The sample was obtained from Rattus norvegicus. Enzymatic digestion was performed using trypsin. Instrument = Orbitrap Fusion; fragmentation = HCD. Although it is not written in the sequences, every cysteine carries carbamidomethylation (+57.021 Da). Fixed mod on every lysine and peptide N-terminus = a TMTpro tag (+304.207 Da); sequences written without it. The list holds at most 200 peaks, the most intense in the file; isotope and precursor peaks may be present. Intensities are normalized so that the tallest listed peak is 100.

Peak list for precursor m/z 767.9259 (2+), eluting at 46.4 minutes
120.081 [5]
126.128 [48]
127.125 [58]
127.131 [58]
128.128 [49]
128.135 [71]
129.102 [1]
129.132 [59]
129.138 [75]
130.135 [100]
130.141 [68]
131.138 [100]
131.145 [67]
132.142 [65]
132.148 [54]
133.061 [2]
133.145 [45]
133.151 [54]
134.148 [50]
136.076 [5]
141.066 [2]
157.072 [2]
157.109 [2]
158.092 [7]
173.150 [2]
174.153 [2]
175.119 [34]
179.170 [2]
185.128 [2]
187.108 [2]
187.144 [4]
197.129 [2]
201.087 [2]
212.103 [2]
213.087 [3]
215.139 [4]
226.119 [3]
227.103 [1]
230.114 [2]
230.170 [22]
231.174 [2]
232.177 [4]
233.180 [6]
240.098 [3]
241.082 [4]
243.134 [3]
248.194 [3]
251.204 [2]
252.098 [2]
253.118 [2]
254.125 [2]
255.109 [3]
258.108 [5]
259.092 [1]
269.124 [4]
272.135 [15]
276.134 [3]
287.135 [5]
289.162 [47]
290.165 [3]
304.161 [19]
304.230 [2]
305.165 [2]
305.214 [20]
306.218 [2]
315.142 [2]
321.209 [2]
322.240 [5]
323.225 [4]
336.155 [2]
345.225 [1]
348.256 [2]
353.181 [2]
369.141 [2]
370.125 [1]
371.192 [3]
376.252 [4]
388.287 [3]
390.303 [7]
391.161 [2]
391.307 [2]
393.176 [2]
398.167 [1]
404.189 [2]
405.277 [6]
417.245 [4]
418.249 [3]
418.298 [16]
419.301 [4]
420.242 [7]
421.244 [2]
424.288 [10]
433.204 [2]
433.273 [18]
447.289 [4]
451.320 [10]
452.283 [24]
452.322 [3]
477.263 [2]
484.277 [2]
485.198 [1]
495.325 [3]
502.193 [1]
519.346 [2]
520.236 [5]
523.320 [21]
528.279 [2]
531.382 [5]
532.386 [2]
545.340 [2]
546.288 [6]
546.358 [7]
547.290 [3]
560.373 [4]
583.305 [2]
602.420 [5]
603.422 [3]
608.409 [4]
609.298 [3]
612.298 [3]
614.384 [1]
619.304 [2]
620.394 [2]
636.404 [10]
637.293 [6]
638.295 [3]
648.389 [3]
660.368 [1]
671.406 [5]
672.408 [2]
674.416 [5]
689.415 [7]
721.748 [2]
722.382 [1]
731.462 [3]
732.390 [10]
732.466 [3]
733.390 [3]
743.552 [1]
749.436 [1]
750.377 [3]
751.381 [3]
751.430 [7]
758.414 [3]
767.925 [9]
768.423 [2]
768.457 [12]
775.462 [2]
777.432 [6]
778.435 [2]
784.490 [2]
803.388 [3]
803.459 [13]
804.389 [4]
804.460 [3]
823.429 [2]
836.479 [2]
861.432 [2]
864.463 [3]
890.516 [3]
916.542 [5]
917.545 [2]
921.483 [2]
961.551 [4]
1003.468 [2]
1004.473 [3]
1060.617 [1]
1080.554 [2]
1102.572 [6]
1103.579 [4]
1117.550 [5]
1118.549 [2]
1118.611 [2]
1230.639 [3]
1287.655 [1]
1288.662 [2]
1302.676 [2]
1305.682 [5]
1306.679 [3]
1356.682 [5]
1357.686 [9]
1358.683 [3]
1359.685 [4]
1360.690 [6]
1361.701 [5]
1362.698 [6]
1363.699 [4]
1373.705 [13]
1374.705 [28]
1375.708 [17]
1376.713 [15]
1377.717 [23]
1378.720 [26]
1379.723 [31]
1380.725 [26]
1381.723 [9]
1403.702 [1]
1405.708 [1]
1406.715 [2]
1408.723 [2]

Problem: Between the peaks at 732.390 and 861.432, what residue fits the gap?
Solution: The separation is 129.042, consistent with glutamate (E) at residue mass 129.043.

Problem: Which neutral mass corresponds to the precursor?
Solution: Applying (m/z − 1.00728) × 2 yields 1533.837 Da.

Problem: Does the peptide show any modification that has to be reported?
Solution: Nope.

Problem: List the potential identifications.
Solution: QLQELVSEER
Reliability: 0.99

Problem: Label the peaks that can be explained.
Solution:
131.14,reporter ion
130.14,reporter ion
129.14,reporter ion
128.14,reporter ion
130.14,reporter ion
131.15,reporter ion
132.14,reporter ion
129.13,reporter ion
127.13,reporter ion
127.13,reporter ion
132.15,reporter ion
133.15,reporter ion
134.15,reporter ion
128.13,reporter ion
126.13,reporter ion
133.15,reporter ion
175.12,y1
305.21,tag ion
304.16,y2
433.27,b1
803.46,b4
732.39,y6
767.93,p^2
158.09,y1-17
546.36,b2
405.28,a1
1102.57,y9
287.14,y2-17
916.54,b5
674.42,b3
520.24,y4
1103.58,y9 13C
804.46,b4 13C
733.39,y6 13C
775.46,a4
768.42,p^2 13C
619.30,y5
305.17,y2 13C
917.55,b5 13C
433.20,y3
157.11,y1-18
306.22,tag ion 13C
861.43,y7

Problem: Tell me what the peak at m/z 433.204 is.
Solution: mz=433.204; ion=y3; description=the last 3 residues (EER), charge 1+